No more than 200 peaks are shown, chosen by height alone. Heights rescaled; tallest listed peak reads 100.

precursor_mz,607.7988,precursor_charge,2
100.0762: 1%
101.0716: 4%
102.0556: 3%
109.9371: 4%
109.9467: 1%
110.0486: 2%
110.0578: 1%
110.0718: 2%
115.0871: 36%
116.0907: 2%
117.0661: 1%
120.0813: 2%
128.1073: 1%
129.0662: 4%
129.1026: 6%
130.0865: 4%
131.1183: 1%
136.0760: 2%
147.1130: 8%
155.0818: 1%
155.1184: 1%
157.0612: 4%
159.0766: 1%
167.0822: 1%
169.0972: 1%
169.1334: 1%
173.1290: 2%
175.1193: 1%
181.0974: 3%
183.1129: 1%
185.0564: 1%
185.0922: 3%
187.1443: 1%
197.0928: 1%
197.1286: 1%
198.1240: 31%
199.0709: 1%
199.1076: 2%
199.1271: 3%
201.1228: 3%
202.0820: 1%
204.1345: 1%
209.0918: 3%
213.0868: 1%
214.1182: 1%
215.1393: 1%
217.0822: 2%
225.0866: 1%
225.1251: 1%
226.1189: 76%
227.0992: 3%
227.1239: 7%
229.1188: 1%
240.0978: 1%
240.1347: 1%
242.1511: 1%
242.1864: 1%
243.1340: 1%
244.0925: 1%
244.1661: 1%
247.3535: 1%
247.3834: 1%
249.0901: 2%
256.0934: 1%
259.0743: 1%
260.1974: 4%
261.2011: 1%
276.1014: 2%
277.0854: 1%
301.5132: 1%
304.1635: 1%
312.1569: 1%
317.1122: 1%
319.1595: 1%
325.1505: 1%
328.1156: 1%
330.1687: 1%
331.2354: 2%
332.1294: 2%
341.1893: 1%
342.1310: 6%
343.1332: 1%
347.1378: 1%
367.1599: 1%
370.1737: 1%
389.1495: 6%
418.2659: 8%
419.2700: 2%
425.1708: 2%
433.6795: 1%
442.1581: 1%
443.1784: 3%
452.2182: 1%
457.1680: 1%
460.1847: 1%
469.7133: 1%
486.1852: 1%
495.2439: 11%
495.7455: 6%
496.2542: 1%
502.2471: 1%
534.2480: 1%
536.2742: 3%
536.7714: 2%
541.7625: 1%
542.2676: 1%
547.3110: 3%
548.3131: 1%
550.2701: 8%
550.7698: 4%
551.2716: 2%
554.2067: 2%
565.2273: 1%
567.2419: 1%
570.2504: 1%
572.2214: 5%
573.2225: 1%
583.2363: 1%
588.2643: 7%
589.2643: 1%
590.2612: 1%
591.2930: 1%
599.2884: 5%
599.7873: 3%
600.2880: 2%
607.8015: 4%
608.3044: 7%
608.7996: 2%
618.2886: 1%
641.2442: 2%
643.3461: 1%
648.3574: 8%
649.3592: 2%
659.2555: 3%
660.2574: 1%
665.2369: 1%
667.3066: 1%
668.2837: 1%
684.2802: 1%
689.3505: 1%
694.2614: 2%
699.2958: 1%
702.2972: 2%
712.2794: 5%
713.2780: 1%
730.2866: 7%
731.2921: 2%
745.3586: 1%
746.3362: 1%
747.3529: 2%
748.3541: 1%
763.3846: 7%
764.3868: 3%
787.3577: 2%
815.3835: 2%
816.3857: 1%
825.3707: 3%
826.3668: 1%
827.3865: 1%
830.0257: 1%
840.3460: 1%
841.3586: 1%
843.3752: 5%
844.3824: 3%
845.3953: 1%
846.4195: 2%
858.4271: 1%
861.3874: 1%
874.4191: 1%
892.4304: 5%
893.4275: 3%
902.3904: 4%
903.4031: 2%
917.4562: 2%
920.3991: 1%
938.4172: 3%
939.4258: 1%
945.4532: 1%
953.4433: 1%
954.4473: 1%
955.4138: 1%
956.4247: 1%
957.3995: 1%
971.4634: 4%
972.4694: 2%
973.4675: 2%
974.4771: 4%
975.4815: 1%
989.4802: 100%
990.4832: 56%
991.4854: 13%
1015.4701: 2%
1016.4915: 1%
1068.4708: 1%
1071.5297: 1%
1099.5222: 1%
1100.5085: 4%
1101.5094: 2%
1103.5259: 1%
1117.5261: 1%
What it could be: {"PQPEDTESALK": 0.99}
Modified residues: none
Chemical formula: C51H83N13O21
Calculated monoisotopic mass: 1213.5826 Da
Error: +0.3 ppm
Intensity explained: 66%
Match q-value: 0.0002
Order not shown by the fragments: P1-Q2
Peak assignments: immonium Q = 101.0716; immonium E = 102.0556; y1-H2O = 129.1026; y1-NH3 = 130.0865; y1 = 147.1130; internal SA = 159.0766; a2 = 198.1240; internal DT-H2O = 199.0709; a2 isotope = 199.1271; b2-NH3 = 209.0918; internal DT = 217.0822; b2 = 226.1189; b2 isotope = 227.1239; y2-H2O = 242.1864; y2 = 260.1974; y2 isotope = 261.2011; y3 = 331.2354; internal PED = 342.1310; internal PED isotope = 343.1332; y4 = 418.2659; y4 isotope = 419.2700; internal PEDT = 443.1784; b4 = 452.2182; y9++ = 495.2439; y9++ isotope = 495.7455; y5 = 547.3110; y5 isotope = 548.3131; y10-H2O++ = 550.2701; y10-H2O++ isotope = 550.7698; y10-H2O++ 2nd isotope = 551.2716; b5 = 567.2419; internal PEDTE = 572.2214; internal PEDTE isotope = 573.2225; precursor-NH3++ = 599.2884; precursor-NH3++ isotope = 599.7873; precursor-NH3++ 2nd isotope = 600.2880; precursor++ = 607.8015; y6 = 648.3574; y6 isotope = 649.3592; internal PEDTES = 659.2555; internal PEDTES isotope = 660.2574; b6 = 668.2837; y7 = 763.3846; y7 isotope = 764.3868; y8-H2O = 874.4191; y8 = 892.4304; y8 isotope = 893.4275; y9-H2O = 971.4634; y9-H2O isotope = 972.4694; y9-H2O 2nd isotope = 973.4675; y9 = 989.4802; y9 isotope = 990.4832; y9 2nd isotope = 991.4854; y10-H2O = 1099.5222; y10-NH3 = 1100.5085; y10-NH3 isotope = 1101.5094

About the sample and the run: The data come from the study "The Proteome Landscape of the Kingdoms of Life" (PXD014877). Sample conditions: organism: Gallus gallus; fraction: high-pH fraction 7. Proteolysis: trypsin. Acquired on Q Exactive with HCD.